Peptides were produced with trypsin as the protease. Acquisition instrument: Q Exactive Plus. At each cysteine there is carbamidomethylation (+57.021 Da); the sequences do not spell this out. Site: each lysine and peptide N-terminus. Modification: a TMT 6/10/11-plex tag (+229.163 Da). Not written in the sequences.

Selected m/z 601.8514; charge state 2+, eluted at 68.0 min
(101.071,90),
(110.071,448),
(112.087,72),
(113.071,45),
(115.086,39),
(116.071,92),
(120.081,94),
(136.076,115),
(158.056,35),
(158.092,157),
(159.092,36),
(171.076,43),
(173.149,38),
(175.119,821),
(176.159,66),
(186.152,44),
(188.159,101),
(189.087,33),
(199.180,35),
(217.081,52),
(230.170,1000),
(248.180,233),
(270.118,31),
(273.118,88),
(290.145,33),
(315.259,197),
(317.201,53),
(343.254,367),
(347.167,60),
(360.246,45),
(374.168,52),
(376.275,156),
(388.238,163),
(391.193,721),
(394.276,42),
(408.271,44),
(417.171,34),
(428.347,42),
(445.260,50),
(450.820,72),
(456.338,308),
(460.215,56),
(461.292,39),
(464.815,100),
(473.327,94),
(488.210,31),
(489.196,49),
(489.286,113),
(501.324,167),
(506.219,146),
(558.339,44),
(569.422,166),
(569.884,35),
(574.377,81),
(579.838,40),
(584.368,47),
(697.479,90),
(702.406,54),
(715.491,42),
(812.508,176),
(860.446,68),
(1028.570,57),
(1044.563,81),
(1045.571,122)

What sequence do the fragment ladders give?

Precursor record: m/z 601.8514 | charge 2+ | neutral mass 1201.688 Da.

y series read C-terminus first; origin at water plus a proton (19.018):
y1 175.119: +156.101 = R
y2 290.145: +115.026 = D
y3 391.193: +101.048 = T
y4 506.219: +115.026 = maybe D
y(n) 860.446: +354.227 = a gap that this step does not resolve
What is left from the last y ion to MH+: 342.25 = L/I with the terminal +229.16

The b ions, taken from the N-terminus, build up from a proton (1.007):
b1 343.254: +342.247 = L/I with the terminal +229.16
b2 456.338: +113.084 = L/I
b3 569.422: +113.084 = L/I
b4 697.479: +128.057 = Q
b5 812.508: +115.029 = maybe D
Beyond the last b ion, up to the whole peptide (MH+, less water): 372.18 = maybe W + W

Putting the steps together: LLLQ(115.029 Da)TDR. This is not a full sequence. Any L could be I.

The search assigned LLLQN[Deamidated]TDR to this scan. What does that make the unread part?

- N[Deamidated]: calculated 115.027, observed 115.029
Peptide mass: 1201.687 Da (calculated).

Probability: 0.99
Annotated peaks: 101.07 is imm Q, 112.09 is imm R-NH3, 158.09 is y1-NH3, 175.12 is y1, 189.09 is int(N[Deamidated]T-CO), 217.08 is int(N[Deamidated]T), 230.17 is cleaved tag, 273.12 is y2-NH3, 290.15 is y2, 315.26 is a1, 343.25 is b1, 374.17 is y3-NH3, 391.19 is y3, 428.35 is a2, 456.34 is b2, 488.21 is y4-H2O, 489.20 is y4-NH3, 506.22 is y4, 569.42 is b3, 697.48 is b4, 812.51 is b5, 860.45 is y7